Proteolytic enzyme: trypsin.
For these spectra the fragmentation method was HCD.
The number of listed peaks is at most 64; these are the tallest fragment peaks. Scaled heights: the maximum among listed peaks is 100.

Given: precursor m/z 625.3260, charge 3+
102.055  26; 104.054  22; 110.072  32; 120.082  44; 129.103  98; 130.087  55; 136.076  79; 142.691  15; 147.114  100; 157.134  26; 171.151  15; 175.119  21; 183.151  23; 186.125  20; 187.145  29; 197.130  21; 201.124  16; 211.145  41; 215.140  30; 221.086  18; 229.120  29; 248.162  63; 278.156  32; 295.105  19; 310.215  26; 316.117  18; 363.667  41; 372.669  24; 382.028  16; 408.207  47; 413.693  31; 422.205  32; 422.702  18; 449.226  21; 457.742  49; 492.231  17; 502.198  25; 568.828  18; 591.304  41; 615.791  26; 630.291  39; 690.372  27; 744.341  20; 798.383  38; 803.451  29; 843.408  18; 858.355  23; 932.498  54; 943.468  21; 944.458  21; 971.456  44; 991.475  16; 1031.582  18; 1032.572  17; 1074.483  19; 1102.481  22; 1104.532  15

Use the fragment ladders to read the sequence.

Precursor neutral mass is 1872.956 Da (m/z 625.3260, charge state 3+).

y ladder, read from the C-terminal end, beginning with water plus a proton (19.018):
y1 147.114: +128.096 = K
y2 248.162: +101.048 = T
y4 492.231: +244.069 = a gap that fits D + E, or M(+15.99) + P (order open)
y5 591.304: +99.073 = V
y6 690.372: +99.068 = V
y7 803.451: +113.079 = L/I
y8 932.498: +129.047 = E
y9 1031.582: +99.084 = V
MH+ exceeds the last y ion by 842.38, corresponding to an unread stretch

The b ladder begins at 1.007 (a proton) and is read from the N-terminus:
b ion 502.198: +501.191 = an unread stretch
b ion 630.291: +128.093 = K
b ion 744.341: +114.050 = N
b ion 843.408: +99.067 = V

So far the sequence reads [501.191]KNVVELVV[244.069]TK, with masses in place of the unread parts. Read L as L or I.

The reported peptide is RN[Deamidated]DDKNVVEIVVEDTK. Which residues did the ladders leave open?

501.191 Da is RN[Deamidated]DD, whose residues add up to 501.182.
244.069 Da is ED, whose residues add up to 244.070.
Its calculated mass is 1872.943 Da, and the precursor gives 1872.956.

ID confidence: 0.95
Assignments: [(147.114, "y1"), (248.162, "y2"), (492.231, "y4"), (591.304, "y5"), (690.372, "y6"), (803.451, "y7"), (932.498, "y8"), (1031.582, "y9"), (502.198, "b4"), (630.291, "b5"), (744.341, "b6"), (372.669, "b6^2"), (843.408, "b7"), (422.205, "b7^2"), (129.103, "y1-H2O"), (130.087, "y1-NH3"), (457.742, "y8-H2O^2"), (363.667, "b6-H2O^2"), (413.693, "b7-NH3^2"), (102.055, "E immonium")]